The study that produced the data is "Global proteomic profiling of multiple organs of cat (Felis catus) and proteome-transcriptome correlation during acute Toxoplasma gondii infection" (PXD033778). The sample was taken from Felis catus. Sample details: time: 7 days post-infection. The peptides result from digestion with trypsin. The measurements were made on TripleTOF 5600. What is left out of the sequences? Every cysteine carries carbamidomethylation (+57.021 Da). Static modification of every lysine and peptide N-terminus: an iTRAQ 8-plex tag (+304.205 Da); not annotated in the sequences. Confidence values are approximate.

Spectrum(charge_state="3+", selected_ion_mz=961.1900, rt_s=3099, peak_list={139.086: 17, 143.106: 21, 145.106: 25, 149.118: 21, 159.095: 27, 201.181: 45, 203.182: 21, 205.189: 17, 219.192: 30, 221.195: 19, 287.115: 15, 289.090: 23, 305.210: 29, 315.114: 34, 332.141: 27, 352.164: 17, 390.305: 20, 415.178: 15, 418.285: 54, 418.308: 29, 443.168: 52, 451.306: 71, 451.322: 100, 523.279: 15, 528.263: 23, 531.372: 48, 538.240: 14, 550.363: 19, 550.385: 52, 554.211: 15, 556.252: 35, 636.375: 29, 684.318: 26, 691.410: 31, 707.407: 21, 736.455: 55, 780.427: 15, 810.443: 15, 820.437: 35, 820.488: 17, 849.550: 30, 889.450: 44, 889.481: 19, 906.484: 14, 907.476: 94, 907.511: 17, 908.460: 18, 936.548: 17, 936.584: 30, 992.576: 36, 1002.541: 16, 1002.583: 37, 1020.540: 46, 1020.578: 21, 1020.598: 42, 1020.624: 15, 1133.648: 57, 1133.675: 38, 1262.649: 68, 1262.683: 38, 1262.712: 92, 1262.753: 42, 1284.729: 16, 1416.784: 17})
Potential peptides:
  LLCESLLEPGCQLQSLWVK 99%
Modifications: only the fixed ones
Chemical formula: C115[13C]14H213N31[15N]2O36S2
Monoisotopic mass: 2880.5703 Da
Precursor mass error: -7.7 ppm
Intensity explained: 39%
Bond coverage: 12 of 18
Neutral mass: 2880.548 Da
Marked peaks:
y1	451.322
y2	550.385
y3	736.455
y4	849.550
y5	936.584
y11²⁺	810.443
b2	531.372
b3	691.410
b5	907.476
b6	1020.578
b7	1133.648
b8	1262.683
b10	1416.784
b5-H2O	889.481
b6-H2O	1002.541
a1	390.305
a6	992.576
int(PGCQ)	443.168
int(PGCQL)	556.252
cleaved tag	305.210